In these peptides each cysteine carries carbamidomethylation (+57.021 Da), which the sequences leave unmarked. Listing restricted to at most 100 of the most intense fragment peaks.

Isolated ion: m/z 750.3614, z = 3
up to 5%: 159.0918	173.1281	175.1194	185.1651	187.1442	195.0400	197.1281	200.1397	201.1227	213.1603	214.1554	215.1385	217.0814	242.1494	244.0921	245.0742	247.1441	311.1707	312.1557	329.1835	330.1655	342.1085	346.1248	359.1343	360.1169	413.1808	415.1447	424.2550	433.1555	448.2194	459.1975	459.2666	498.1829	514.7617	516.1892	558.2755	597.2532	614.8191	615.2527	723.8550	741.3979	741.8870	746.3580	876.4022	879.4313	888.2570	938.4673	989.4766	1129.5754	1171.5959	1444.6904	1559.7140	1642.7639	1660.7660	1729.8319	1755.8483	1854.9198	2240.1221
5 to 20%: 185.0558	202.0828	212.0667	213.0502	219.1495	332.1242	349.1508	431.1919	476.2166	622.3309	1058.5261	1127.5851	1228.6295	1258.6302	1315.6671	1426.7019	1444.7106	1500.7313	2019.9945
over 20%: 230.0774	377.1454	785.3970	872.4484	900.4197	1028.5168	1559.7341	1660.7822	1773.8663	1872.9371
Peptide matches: unidentified
Measured neutral mass: 2248.062 Da

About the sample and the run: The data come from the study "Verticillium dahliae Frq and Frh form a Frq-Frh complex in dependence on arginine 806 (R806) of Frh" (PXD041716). Sample source (organism): Verticillium dahliae JR2. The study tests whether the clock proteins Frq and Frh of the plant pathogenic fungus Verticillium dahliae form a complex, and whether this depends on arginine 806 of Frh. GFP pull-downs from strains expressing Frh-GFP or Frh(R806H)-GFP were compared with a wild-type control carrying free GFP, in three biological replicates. Mycelia grown 2 days in simulated xylem medium in light; GFP-trap pull-down; chloroform-methanol extraction; trypsin digestion with RapiGest; StageTip cleanup; LC-MS/MS on Q Exactive HF (HCD); MaxQuant/Perseus label-free analysis. Conditions of this sample: strain: JR2; material: mycelium; medium: simulated xylem medium; time: 2 days; extract: GFP pull-down eluate. The protease used was trypsin. Data acquired on Q Exactive HF. The software merged each recognised isotope cluster into one peak at charge 1.